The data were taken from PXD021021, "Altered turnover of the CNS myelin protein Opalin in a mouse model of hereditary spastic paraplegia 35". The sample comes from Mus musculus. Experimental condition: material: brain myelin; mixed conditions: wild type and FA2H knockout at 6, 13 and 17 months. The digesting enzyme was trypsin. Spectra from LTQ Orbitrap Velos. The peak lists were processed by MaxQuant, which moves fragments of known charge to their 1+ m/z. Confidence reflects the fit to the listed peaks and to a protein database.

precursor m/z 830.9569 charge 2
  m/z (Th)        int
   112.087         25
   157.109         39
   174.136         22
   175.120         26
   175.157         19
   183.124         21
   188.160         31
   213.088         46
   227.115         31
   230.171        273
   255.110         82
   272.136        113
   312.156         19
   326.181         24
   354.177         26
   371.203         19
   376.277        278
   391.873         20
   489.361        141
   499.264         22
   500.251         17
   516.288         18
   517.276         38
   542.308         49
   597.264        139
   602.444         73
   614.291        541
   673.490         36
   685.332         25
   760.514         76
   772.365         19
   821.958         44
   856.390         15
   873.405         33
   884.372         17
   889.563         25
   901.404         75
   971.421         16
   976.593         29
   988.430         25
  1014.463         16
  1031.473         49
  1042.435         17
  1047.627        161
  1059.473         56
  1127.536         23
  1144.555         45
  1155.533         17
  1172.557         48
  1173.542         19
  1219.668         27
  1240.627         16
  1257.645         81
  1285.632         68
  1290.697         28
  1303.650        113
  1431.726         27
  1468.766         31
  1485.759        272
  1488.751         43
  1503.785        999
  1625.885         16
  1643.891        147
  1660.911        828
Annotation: 376.277 [y1], 489.361 [y2], 602.444 [y3], 673.490 [y4], 760.514 [y5], 889.563 [y6], 976.593 [y7], 1047.627 [y8], 1219.668 [y10], 1290.697 [y11], 272.136 [b2], 371.203 [b3], 499.264 [b5], 614.291 [b6], 685.332 [b7], 772.365 [b8], 901.404 [b9], 988.430 [b10], 1059.473 [b11], 1172.557 [b12], 1285.632 [b13], 255.110 [b2-17], 354.177 [b3-17], 597.264 [b6-17], 884.372 [b9-17], 971.421 [b10-17], 1042.435 [b11-17], 1155.533 [b12-17], 873.405 [a9], 1031.473 [a11], 1144.555 [a12], 1257.645 [a13], 821.958 [p-18^2+], 1660.911 [p], 112.087 [Imm-R-17], 230.171 [tag ion]
Interpretation: RDVAGDASESALLK(+229.16) (very strong, 99%)
PTMs: a TMT 6/10/11-plex tag on K14 | Molecular formula: C67[13C]4H122N19[15N]O25 | Calculated mass: 1659.8995 Da | Mass error: -0.1 ppm | Taxon: Mus musculus | Neutral mass: 1659.899 Da | Order not shown by the fragments: R1-D2